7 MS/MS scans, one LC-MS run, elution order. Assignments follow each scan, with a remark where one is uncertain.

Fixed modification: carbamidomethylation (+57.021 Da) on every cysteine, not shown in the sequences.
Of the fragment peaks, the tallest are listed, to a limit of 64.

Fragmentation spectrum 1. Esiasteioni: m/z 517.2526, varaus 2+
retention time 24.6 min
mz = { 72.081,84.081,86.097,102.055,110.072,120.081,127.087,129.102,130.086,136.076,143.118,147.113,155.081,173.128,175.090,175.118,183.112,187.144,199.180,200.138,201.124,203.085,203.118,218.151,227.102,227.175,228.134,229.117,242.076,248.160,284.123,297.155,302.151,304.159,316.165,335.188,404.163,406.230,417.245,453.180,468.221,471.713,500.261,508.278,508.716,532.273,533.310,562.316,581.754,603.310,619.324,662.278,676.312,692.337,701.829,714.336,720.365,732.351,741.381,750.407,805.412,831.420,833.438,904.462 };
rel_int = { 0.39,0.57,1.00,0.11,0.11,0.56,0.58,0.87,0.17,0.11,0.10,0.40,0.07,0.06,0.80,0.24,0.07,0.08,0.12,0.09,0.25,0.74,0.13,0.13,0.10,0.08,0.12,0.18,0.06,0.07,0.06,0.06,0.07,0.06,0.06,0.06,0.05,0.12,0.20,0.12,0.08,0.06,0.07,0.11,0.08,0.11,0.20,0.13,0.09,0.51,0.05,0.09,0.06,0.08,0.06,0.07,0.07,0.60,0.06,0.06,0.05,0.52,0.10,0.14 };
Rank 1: AMVEADLER
Confidence: very strong, 99%
Explained intensity: 46%; Species: Psylliodes chrysocephalus; Observed mass: 1032.491 Da; Order not shown by the fragments: A1-M2
Annotated peaks: 72.08: imm V | 86.10: imm L/I | 102.06: imm E | 175.09: a2 | 175.12: y1 | 201.12: int VE-CO | 203.09: b2 | 229.12: int VE | 302.15: b3 | 304.16: y2 | 417.25: y3 | 532.27: y4 | 603.31: y5 | 714.34: y6-H2O | 732.35: y6 | 831.42: y7

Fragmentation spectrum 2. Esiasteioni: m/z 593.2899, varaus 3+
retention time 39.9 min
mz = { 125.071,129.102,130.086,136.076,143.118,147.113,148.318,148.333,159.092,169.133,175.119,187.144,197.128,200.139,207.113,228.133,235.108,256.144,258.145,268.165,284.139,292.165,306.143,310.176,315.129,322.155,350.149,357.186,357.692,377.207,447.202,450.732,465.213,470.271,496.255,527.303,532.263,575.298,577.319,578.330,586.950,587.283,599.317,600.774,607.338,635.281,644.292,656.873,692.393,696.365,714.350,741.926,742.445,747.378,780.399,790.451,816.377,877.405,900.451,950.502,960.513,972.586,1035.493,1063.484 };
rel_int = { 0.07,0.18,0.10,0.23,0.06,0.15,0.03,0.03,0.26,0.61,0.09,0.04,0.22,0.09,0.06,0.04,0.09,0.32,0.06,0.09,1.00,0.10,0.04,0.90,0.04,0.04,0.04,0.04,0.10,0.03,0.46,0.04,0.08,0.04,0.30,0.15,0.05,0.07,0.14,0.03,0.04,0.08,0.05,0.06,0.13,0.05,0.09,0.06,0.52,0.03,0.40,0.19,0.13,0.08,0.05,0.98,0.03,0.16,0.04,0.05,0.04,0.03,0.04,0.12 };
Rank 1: RAEIEDYWHSLTEK at M+1
Confidence: very strong, 99%
Explained intensity: 22%; Species: Psylliodes chrysocephalus; Observed mass: 1776.848 Da (M+1 peak); Order not shown by the fragments: R1-E3, T12-E13
Annotated peaks: 129.10: y1-H2O | 130.09: y1-NH3 | 136.08: imm Y | 147.11: y1 | 159.09: imm W | 258.15: y2-H2O | 357.19: b3 | 357.69: y6++ | 377.21: y3 | 450.73: y7++ | 470.27: b4 | 532.26: y8++ | 577.32: y5 | 586.95: precursor-H2O+++ | 587.28: precursor-NH3+++ | 599.32: b5 | 600.77: b9++ | 635.28: b10-H2O++ | 644.29: b10++ | 696.37: y6-H2O | 877.41: b7 | 900.45: y7 | 1035.49: a8 | 1063.48: b8

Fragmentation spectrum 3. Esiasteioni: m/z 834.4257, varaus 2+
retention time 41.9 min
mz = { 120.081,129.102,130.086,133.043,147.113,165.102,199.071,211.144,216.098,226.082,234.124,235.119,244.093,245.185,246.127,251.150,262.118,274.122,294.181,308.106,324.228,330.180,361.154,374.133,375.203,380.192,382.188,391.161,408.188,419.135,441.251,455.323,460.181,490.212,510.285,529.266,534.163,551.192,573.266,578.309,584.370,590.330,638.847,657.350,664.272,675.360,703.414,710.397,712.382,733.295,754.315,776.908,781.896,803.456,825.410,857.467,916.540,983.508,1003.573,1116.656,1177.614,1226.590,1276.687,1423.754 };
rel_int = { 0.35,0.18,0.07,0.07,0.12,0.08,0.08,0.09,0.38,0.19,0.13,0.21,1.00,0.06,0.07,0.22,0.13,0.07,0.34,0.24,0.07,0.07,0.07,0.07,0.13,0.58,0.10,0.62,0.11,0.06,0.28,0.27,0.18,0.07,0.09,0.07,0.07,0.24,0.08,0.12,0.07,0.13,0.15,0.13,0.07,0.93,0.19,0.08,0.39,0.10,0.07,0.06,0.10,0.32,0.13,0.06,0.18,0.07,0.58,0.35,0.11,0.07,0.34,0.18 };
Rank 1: NEFCLSIKPHFFK at M+1
Confidence: very strong, 99%
Explained intensity: 72%; Species: Psylliodes chrysocephalus; Observed mass: 1666.837 Da (M+1 peak); Order not shown by the fragments: none
Annotated peaks: 120.08: imm F | 129.10: y1-H2O | 130.09: y1-NH3 | 133.04: imm C(cam) | 147.11: y1 | 216.10: a2 | 226.08: b2-H2O | 235.12: int PH | 244.09: b2 | 246.13: int CL-CO | 274.12: int CL | 294.18: y2 | 308.11: int FC | 361.15: int CLS | 374.13: b3-NH3 | 382.19: int PHF | 391.16: b3 | 441.25: y3 | 510.29: int KPHF | 534.16: b4-NH3 | 551.19: b4 | 578.31: y4 | 638.85: y10++ | 664.27: b5 | 675.36: y5 | 712.38: y11++ | 733.30: b6-H2O | 776.91: y12++ | 803.46: y6 | 825.41: precursor-NH3++ | 916.54: y7 | 1003.57: y8 | 1116.66: y9 | 1226.59: b10 | 1276.69: y10 | 1423.75: y11

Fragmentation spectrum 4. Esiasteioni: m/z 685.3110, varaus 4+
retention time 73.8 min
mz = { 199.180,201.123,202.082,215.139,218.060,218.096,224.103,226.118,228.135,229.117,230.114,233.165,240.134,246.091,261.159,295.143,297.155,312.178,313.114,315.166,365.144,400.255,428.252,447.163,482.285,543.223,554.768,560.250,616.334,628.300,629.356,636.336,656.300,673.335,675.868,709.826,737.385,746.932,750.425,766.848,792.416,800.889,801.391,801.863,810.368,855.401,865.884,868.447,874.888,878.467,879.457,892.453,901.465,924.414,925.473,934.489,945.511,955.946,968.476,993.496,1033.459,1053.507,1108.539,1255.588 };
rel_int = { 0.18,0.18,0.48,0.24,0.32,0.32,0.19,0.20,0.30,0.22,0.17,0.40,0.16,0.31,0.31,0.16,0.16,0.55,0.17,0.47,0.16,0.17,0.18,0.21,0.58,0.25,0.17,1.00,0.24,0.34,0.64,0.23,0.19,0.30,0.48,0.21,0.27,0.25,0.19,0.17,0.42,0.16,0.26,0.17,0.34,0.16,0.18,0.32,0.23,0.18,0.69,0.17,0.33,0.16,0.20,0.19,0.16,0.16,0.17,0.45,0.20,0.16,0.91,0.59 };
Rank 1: NMSNLIGCVESNYFDNSYFGIHR at M+1
Confidence: very strong, 99%
Explained intensity: 59%; Species: Psylliodes chrysocephalus; Observed mass: 2737.215 Da (M+1 peak); Order not shown by the fragments: N1-M2, S3-N4, G7-C8, G20-I21, H22-R23
Annotated peaks: 201.12: int VE-CO | 202.08: int SN | 218.06: int GC | 218.10: a2 | 228.14: int NL | 229.12: int VE | 246.09: b2 | 297.16: int SNL-H2O | 312.18: y2 | 315.17: int SNL | 365.14: int SNY | 428.25: int SNLI | 447.16: b4 | 482.29: y4 | 543.22: b5-NH3 | 554.77: y9++ | 560.25: b5 | 628.30: y10++ | 629.36: y5 | 656.30: b6-NH3 | 673.34: b6 | 709.83: y11++ | 766.85: y12++ | 792.42: y6 | 801.86: y13-NH3++ | 810.37: y13++ | 865.88: y14-H2O++ | 874.89: y14++ | 879.46: y7 | 924.41: y15++ | 993.50: y8 | 1255.59: y10

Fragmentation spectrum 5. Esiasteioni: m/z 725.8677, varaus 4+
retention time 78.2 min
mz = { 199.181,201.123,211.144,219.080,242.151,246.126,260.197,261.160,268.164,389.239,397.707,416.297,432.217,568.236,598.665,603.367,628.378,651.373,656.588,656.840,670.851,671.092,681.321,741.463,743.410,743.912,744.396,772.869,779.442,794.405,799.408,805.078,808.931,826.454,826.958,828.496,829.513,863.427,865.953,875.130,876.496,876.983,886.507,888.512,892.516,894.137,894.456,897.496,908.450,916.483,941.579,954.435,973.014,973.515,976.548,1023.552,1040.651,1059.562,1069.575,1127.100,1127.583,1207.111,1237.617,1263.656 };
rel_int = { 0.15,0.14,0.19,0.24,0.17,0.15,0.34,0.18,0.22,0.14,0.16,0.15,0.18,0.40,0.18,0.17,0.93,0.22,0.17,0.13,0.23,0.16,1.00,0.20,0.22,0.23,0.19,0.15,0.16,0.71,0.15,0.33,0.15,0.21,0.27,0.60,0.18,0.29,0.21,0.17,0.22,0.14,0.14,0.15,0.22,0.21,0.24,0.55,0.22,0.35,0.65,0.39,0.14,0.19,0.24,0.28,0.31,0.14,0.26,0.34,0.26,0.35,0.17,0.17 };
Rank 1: HSEVDLLCLTNMGDCLVLSIPDLKR at M+2
Confidence: very strong, 98%
Explained intensity: 42%; Species: Psylliodes chrysocephalus; Observed mass: 2899.442 Da (M+2 peak); Order not shown by the fragments: H1-D5, G13-L16, P21-D22, L23-R25
Annotated peaks: 397.71: b7++ | 416.30: y3 | 568.24: b5 | 628.38: y5 | 681.32: b6 | 741.46: y6 | 743.41: y13++ | 743.91: y13++ iso1 | 794.41: b7 | 808.93: y14++ | 828.50: y7 | 865.95: y15++ | 916.48: y16++ | 941.58: y8 | 954.44: b8 | 973.01: y17++ | 973.52: y17++ iso1 | 1040.65: y9

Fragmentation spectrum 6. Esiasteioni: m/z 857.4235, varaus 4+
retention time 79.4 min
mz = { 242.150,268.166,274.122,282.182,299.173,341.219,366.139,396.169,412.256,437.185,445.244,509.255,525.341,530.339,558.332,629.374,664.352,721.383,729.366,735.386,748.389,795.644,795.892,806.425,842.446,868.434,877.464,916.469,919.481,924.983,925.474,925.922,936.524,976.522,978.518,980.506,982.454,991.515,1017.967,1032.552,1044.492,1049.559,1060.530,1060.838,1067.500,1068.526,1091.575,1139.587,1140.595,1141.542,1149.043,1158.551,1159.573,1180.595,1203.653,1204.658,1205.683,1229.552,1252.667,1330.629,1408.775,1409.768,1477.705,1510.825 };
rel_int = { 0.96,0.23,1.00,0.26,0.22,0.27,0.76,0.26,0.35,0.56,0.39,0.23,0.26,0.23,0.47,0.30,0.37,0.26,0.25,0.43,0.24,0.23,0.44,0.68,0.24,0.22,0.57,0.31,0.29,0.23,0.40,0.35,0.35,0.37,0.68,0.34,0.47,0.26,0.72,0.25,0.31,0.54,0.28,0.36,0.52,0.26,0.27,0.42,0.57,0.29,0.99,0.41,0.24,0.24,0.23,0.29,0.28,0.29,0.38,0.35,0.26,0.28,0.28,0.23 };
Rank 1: LQIN[+0.9840]PIEAMVHSSLSNNVFTANSDLTFNGYK at M+1
Confidence: weak, 45%
Other candidates: LQINPIEAMVHSSLSN[+0.9840]NVFTANSDLTFNGYK at M+1 - very weak, 20%; LQINPIEAMVHSSLSNN[+0.9840]VFTANSDLTFNGYK at M+1 - very weak, 20%
Species: Psylliodes chrysocephalus; Observed mass: 3425.665 Da (M+1 peak)
Annotated peaks (best match): 242.15: b2 | 729.37: y6 | 842.45: y7 | 868.43: b16++ | 916.47: b17-H2O++ | 925.47: b17++ | 1044.49: y9 | 1141.54: y10-NH3 | 1158.55: y10 | 1330.63: y12 | 1477.71: y13

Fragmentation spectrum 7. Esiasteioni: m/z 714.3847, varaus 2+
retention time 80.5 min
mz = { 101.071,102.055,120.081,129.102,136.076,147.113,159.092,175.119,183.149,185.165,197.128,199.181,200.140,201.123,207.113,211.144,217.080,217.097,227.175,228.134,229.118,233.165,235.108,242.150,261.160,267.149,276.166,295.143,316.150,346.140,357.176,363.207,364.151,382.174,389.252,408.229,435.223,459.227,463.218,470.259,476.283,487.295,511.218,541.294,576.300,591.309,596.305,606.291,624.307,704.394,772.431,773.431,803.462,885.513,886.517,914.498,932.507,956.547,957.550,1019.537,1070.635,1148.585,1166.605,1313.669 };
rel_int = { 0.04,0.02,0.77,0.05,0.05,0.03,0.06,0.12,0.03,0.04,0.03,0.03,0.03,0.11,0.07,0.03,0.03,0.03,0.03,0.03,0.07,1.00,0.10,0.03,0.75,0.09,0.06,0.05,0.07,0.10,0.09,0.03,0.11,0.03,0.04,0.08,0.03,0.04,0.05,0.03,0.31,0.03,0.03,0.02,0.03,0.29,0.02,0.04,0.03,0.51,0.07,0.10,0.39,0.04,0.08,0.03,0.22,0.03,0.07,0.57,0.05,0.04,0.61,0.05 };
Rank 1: LFFSEVIDSLTR at M+1
Confidence: very strong, 99%
Explained intensity: 85%; Species: Psylliodes chrysocephalus; Observed mass: 1426.755 Da (M+1 peak); Order not shown by the fragments: none
Annotated peaks: 102.06: imm E | 120.08: imm F | 175.12: y1 | 201.12: int SL | 207.11: int FS-CO | 217.08: int SE | 217.10: int FS-H2O | 229.12: int EV | 233.17: a2 | 235.11: int FS | 261.16: b2 | 267.15: int FF-CO | 276.17: y2 | 295.14: int FF | 316.15: int SEV | 346.14: int FSE-H2O | 364.15: int FSE | 382.17: int FFS | 389.25: y3 | 408.23: b3 | 463.22: int FSEV | 476.28: y4 | 511.22: int FFSE | 591.31: y5 | 596.31: a5 | 606.29: b5-H2O | 624.31: b5 | 704.39: y6 | 803.46: y7 | 914.50: y8-H2O | 932.51: y8 | 1019.54: y9 | 1148.59: y10-H2O | 1166.61: y10 | 1313.67: y11

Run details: Taxon: Psylliodes chrysocephalus. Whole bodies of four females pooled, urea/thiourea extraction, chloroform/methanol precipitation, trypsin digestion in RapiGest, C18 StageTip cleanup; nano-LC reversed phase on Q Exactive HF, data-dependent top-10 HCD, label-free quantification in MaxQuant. Sample details: material: whole body, adult females (pool of 4). Protein cleavage by trypsin. Fragment ions were generated by HCD.